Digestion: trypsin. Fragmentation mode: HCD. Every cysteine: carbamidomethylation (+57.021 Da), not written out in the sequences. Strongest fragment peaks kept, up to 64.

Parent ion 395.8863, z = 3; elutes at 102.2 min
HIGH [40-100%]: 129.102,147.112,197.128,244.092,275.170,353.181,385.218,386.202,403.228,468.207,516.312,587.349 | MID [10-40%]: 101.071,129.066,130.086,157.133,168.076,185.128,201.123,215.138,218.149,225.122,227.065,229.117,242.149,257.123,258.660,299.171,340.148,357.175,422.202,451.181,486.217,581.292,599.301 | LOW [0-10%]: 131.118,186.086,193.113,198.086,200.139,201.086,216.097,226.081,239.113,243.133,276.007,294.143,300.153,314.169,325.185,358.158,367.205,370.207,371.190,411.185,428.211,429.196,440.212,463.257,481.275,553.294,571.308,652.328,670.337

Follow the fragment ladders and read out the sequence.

The precursor is at m/z 395.8863, its charge is 3+, and its neutral mass is 1184.637 Da.

y fragments, read from the C-terminus, starting with one water and one proton (19.018):
y1 147.112: +128.094 = K
y2 218.149: +71.037 = A
y3 275.170: +57.021 = G
y4 403.228: +128.058 = Q
y5 516.312: +113.084 = L/I
y6 587.349: +71.037 = A
Delta (MH+ - last y): 598.30 = an unread stretch

In the b series, reading runs from the N-terminus and begins at a proton (1.007):
b2 243.133: +242.126 = a gap that may be E + L/I, or K + N (this step gives no order)
b3 371.190: +128.057 = Q
b4 486.217: +115.027 = D
b5 599.301: +113.084 = L/I
b6 670.337: +71.036 = A

Combined: [242.126]QDLALQGAK. These steps give only the mass of each gap. Leu and Ile weigh the same, so both are written L.

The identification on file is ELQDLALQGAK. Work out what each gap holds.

EL accounts for the 242.126 gap (calc. 242.127).
Calculated mass 1184.640 Da; observed 1184.637 Da.

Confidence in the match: 0.99
Fragment ions:
immonium Q	101.071
internal GA	129.066
y1-18	129.102
y1-17	130.086
y1	147.112
internal LA-28	157.133
internal LA	185.128
internal QG	186.086
y2-18	200.139
y2-17	201.123
a2	215.138
internal QD-28	216.097
y2	218.149
b2-18	225.122
internal DL	229.117
internal LQ	242.149
b2	243.133
internal QD	244.092
internal QGA	257.123
y5(2+)	258.660
y3	275.170
internal LQG	299.171
internal DLA	300.153
b3-18	353.181
internal LQD	357.175
internal ALQG	370.207
b3	371.190
y4-18	385.218
y4-17	386.202
y4	403.228
internal QDLA	428.211
y9-18(2+)	463.257
b4-18	468.207
b4	486.217
y5	516.312
a5	571.308
b5-18	581.292
y6	587.349
b5	599.301
b6-18	652.328
b6	670.337